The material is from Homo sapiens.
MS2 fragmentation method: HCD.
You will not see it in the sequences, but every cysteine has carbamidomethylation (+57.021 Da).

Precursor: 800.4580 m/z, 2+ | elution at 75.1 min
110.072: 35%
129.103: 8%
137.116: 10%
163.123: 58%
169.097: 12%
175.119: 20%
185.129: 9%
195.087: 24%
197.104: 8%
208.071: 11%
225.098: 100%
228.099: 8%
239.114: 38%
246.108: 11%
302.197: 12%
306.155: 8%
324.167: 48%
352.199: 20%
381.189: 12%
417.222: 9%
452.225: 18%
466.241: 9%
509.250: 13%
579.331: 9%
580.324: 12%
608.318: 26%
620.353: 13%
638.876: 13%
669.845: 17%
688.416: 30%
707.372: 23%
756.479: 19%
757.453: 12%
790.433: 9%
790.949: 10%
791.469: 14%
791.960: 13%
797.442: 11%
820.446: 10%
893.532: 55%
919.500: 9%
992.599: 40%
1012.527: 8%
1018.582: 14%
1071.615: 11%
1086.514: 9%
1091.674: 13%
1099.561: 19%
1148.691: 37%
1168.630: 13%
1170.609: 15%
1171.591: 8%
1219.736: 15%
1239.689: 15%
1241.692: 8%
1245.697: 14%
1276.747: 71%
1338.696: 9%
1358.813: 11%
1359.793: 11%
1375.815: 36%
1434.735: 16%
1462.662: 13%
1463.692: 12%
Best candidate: SHVGAGVVHAINAIVR
Conf.: 99%
Also possible: none in contention
Formula: C70H118N24O19
Calculated monoisotopic mass: 1598.9005 Da
Mass error: +0.6 ppm
Cleavages seen: 9 of 15
Protein match: Collagen alpha-2(VI) chain (COL6A2, P12110)
Order not fixed by the main ion series: S1-H2, A10-V15
Identified fragments:
110.072  H immonium
175.119  y1
185.129  internal-AI
197.104  a2
225.098  b2
306.155  b3-H2O
324.167  b3
381.189  b4
452.225  b5
509.250  b6
580.324  a7
608.318  b7
638.876  y13²⁺
688.416  y14²⁺
756.479  y7
893.532  y8
992.599  y9
1091.674  y10
1148.691  y11
1219.736  y12
1276.747  y13
1375.815  y14